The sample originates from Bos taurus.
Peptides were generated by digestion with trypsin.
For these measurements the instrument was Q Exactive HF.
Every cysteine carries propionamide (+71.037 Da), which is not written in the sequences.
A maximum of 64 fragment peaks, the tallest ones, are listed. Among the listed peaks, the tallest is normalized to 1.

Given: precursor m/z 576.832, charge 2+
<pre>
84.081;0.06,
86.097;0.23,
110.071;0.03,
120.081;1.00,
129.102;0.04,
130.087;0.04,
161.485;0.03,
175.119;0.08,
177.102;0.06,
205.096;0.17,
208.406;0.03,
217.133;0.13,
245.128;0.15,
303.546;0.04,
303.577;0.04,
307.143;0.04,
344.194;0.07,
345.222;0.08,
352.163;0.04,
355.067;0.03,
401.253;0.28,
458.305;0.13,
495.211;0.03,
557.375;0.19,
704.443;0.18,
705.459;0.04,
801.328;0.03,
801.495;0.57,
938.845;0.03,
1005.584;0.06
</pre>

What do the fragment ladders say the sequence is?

Precursor m/z 576.832, charge 2+, neutral mass 1151.649 Da.

For the y series, read from the C-terminus and start from water plus a proton (19.018):
y1 175.119: +156.101 = R
y3 345.222: +170.103 = a mass that would fit A + V, or G + L/I
y4 458.305: +113.083 = L/I
y5 557.375: +99.070 = V
y6 704.443: +147.068 = F
y7 801.495: +97.052 = P
y9 1005.584: +204.089 = a mass that would fit F + G
Difference between MH+ and the last y ion: 147.07 = F

From a start of one proton (1.007), the b ions read from the N-terminal end:
b2 205.096: +204.089 = a mass that would fit F + G
b3 352.163: +147.067 = F

b 205.096 plus y 1005.584 differs from the neutral mass plus two protons by 57.02 = G

These singly charged ions give only part of the sequence: FGFPFVL(170.103 Da)R. L is written for L/I.

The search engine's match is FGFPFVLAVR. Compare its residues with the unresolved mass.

Gap 170.103 -> AV (170.106)
The whole peptide comes to 1151.649 Da, against 1151.649 measured.

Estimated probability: 0.99
Annotation:
  86.097 imm L/I
  120.081 imm F
  175.119 y1
  177.102 a2
  205.096 b2
  217.133 int. FP-CO
  245.128 int. FP
  344.194 int. PFV
  345.222 y3
  352.163 b3
  401.253 y7++
  458.305 y4
  557.375 y5
  704.443 y6
  801.495 y7
  1005.584 y9